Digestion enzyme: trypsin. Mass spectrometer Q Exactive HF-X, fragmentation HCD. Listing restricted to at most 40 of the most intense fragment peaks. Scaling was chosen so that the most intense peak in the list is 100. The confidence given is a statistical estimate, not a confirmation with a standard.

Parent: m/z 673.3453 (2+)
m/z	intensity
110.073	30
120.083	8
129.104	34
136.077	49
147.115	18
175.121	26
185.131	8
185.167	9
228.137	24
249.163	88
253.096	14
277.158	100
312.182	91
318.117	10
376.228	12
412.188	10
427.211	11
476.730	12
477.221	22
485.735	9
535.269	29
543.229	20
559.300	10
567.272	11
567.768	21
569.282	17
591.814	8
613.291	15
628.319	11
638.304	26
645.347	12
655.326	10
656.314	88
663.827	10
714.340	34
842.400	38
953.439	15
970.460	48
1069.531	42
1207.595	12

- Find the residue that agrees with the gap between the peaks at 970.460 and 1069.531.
  Observed difference: 99.071. Matching residue: valine (V). Residue mass: 99.068.

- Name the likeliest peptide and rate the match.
  - YLVQQTWDHR 99%

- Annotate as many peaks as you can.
  277.16 = b2 | 312.18 = y2 | 249.16 = a2 | 136.08 = immonium Y | 970.46 = y7 | 1069.53 = y8 | 842.40 = y6 | 714.34 = y5 | 110.07 = immonium H | 535.27 = y8(2+) | 175.12 = y1 | 228.14 = int(VQ) | 477.22 = y7-NH3(2+) | 613.29 = y4 | 953.44 = y7-NH3 | 253.10 = int(DH) | 376.23 = b3 | 476.73 = y7-H2O(2+) | 427.21 = y3 | 485.74 = y7(2+) | 591.81 = y9(2+)

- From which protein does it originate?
  Glycoside hydrolase family 43 protein (KII88_05130, A0AB35FZQ4, Leuconostoc gelidum), residues 139 to 148 (shared; other genes: 3).

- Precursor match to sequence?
  A theoretical m/z of 673.3360 puts the error at +13.8 ppm.

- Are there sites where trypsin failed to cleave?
  Count: 0.

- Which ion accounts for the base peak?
  That's b2 at m/z 277.158, in other words the first 2 residues (YL), charge 1+.